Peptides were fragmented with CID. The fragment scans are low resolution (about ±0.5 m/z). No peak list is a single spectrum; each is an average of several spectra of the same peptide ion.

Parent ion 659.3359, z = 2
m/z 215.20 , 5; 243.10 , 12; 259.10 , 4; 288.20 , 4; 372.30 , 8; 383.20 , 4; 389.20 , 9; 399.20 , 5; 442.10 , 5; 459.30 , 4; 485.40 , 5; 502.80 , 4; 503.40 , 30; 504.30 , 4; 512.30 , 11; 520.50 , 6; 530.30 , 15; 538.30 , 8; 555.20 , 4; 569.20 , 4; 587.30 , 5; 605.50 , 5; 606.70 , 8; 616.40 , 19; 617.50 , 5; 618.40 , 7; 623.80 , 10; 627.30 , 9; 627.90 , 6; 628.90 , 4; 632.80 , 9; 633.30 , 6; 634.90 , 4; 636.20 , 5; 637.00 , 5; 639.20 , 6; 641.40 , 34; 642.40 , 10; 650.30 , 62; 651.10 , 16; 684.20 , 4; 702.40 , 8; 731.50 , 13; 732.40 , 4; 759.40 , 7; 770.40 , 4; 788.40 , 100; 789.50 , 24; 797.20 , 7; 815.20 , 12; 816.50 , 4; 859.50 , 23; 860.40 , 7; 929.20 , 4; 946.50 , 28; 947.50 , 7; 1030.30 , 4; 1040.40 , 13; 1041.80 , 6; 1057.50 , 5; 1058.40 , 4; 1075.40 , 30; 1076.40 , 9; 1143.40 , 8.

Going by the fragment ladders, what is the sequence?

Neutral mass 1316.657 Da (precursor m/z 659.3359, 2+).

y ions, from the C-terminus, starting at water plus a proton (19.018):
y2 288.20: +269.18 = possibly L/I + R
y3 389.20: +101.00 = T
y4 503.40: +114.20 = N
y5 616.40: +113.00 = L/I
y6 731.50: +115.10 = D
y7 788.40: +56.90 = G
y8 859.50: +71.10 = A
y9 946.50: +87.00 = S
y10 1075.40: +128.90 = E
Step from the final y ion to the whole peptide (MH+): 242.26 = possibly E + L/I, or K/Q + N

In the b series, reading runs from the N-terminus and begins at a proton (1.007):
b2 243.10: +242.09 = possibly E + L/I, or K/Q + N
b4 459.30: +216.20 = possibly C + L/I, or D + T, or E + S
b5 530.30: +71.00 = A
b6 587.30: +57.00 = G
b7 702.40: +115.10 = D
b8 815.20: +112.80 = L/I
b10 1030.30: +215.10 = possibly K/Q + S, or N + T
b11 1143.40: +113.10 = L/I
Delta mass, final b ion to full peptide (MH+ minus water): 156.25 = R

Sequence with mass gaps: (242.09 Da)ESAGDLNTLR. L stands for leucine or isoleucine, which have the same mass.

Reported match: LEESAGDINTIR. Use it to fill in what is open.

Gap 242.09 -> LE (242.127)
Calculated mass 1316.657 Da; observed 1316.657 Da.

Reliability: high
Peak assignments: 288.20 (y2); 389.20 (y3); 503.40 (y4); 616.40 (y5); 731.50 (y6); 788.40 (y7); 859.50 (y8); 946.50 (y9); 1075.40 (y10); 538.30 (y10(2+)); 243.10 (b2); 459.30 (b4); 530.30 (b5); 587.30 (b6); 702.40 (b7); 815.20 (b8); 1030.30 (b10); 1143.40 (b11); 485.40 (y4-H2O); 770.40 (y7-H2O); 1057.50 (y10-H2O); 512.30 (b5-H2O); 569.20 (b6-H2O); 684.20 (b7-H2O); 215.20 (a2); 372.30 (b3 or y3-NH3); 650.30 (p-H2O(2+)); 504.30 (y4+i); 617.50 (y5+i); 732.40 (y6+i); 789.50 (y7+i); 860.40 (y8+i); 947.50 (y9+i); 1058.40 (y10-H2O+i); 1076.40 (y10+i)